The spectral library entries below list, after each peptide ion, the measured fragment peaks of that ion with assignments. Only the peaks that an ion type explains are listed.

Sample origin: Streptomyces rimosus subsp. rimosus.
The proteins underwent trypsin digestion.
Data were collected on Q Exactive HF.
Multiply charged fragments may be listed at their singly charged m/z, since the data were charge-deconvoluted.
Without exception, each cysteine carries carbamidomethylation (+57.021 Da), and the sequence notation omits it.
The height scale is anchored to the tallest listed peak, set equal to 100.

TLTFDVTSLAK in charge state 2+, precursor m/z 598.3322
84.082;9.72 <imm. K-NH3>
86.097;100.00 <imm. L/I>
88.040;3.90 <imm. D>
120.081;45.24 <imm. F>
129.103;15.15 <y1-H2O>
130.087;3.85 <y1-NH3>
147.113;8.84 <y1>
185.129;4.89 <LA internal>
187.145;96.34 <a2>
197.129;8.44 <b2-H2O>
201.124;8.28 <y2-NH3>
215.139;30.76 <b2>
218.152;6.79 <y2>
221.129;11.74 <TF-CO internal>
249.125;5.53 <TF internal>
298.177;5.11 <b3-H2O>
418.268;5.89 <y4>
519.317;8.77 <y5>
618.386;9.70 <y6>
733.413;21.74 <y7>
880.479;14.42 <y8>
981.529;28.88 <y9>
Reliability: confident, 99%

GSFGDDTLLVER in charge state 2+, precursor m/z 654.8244
145.060;2.96 <b2>
158.092;3.59 <y1-NH3>
175.120;26.88 <y1>
177.102;3.45 <FG-CO internal>
197.129;3.08 <TL-H2O internal>
199.181;6.85 <LL-CO internal>
201.124;3.40 <VE-CO internal>
205.098;6.84 <FG internal>
215.139;3.56 <TL internal>
227.176;2.96 <LL internal>
229.119;3.42 <VE internal>
274.120;11.94 <b3-H2O>
304.162;15.38 <y2>
320.125;7.26 <FGD internal>
403.231;18.53 <y3>
435.153;2.91 <FGDD internal>
516.317;23.22 <y4>
629.401;21.66 <y5>
730.449;25.02 <y6>
845.473;34.23 <y7>
942.499;3.39 <y8-H2O>
960.503;30.22 <y8>
999.517;7.67 <y9-H2O>
1017.525;100.00 <y9>
1164.593;9.20 <y10>
Reliability: confident, 99%

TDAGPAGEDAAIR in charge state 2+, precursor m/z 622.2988
86.097;15.98 <imm. L/I>
127.087;5.28 <GP-CO internal>
129.066;4.69 <AG internal>
141.103;6.40 <PA-CO internal>
155.082;9.09 <GP internal>
169.097;6.63 <PA internal>
175.119;23.41 <y1>
189.087;8.44 <a2>
217.082;35.77 <b2>
226.119;10.65 <AGP internal>
270.109;4.80 <b3-H2O>
288.120;7.31 <b3>
288.203;3.57 <y2>
327.130;3.23 <b4-H2O>
345.141;4.71 <b4>
359.240;2.75 <y3>
430.278;14.84 <y4>
545.306;11.13 <y5>
674.348;7.53 <y6>
731.370;53.56 <y7>
802.406;28.56 <y8>
899.459;100.00 <y9>
956.480;42.72 <y10>
1027.521;12.59 <y11>
Reliability: confident, 99%

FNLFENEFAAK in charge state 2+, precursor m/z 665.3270
102.056;5.51 <imm. E>
120.082;100.00 <imm. F>
129.103;9.89 <y1-H2O>
130.087;5.55 <y1-NH3>
147.113;11.22 <y1>
200.140;8.87 <y2-H2O>
201.124;5.20 <y2-NH3>
218.151;8.02 <y2>
228.135;3.73 <NL internal>
234.125;8.27 <a2>
244.093;7.84 <EN internal>
245.094;14.88 <b2-NH3>
262.120;68.46 <b2>
277.119;4.13 <FE internal>
289.188;9.63 <y3>
355.125;3.02 <ENE-H2O internal>
373.138;3.70 <ENE internal>
375.204;9.06 <b3>
391.163;8.78 <FEN internal>
436.260;10.48 <y4>
462.200;2.89 <NEFA internal>
520.208;4.04 <FENE internal>
565.302;4.61 <y5>
679.344;10.83 <y6>
790.372;5.20 <y7-H2O>
808.386;23.89 <y7>
955.456;27.86 <y8>
1068.542;14.70 <y9>
Reliability: confident, 99%

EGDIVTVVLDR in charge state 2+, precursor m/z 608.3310
84.045;6.42 <imm. E-H2O>
86.097;100.00 <imm. L/I>
88.040;4.92 <imm. D>
102.056;5.80 <a1>
175.120;29.57 <y1>
284.089;10.46 <b3-H2O>
302.098;11.93 <b3>
397.172;4.89 <b4-H2O>
502.300;7.90 <y4>
601.368;7.64 <y5>
702.417;41.72 <y6>
801.482;34.35 <y7>
Reliability: confident, 99%

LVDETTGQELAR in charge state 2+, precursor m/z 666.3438
101.072;1.75 <imm. Q>
158.093;3.62 <y1-NH3>
175.120;11.42 <y1>
185.165;79.54 <a2>
186.088;4.85 <GQ internal>
213.160;21.78 <b2>
215.103;3.22 <VD internal>
217.082;4.32 <DE-CO internal>
245.077;10.25 <DE internal>
246.157;5.29 <y2>
328.116;4.72 <DET-H2O internal>
328.188;13.76 <b3>
344.146;3.53 <VDE internal>
346.125;5.78 <DET internal>
359.241;6.38 <y3>
457.230;1.75 <b4>
488.284;6.09 <y4>
616.343;4.84 <y5>
656.340;2.90 <y6-NH3>
673.364;29.71 <y6>
774.412;36.60 <y7>
875.460;39.77 <y8>
986.494;5.20 <y9-H2O>
1004.502;23.74 <y9>
1101.517;13.06 <y10-H2O>
1119.530;100.00 <y10>
1218.598;5.79 <y11>
Reliability: confident, 99%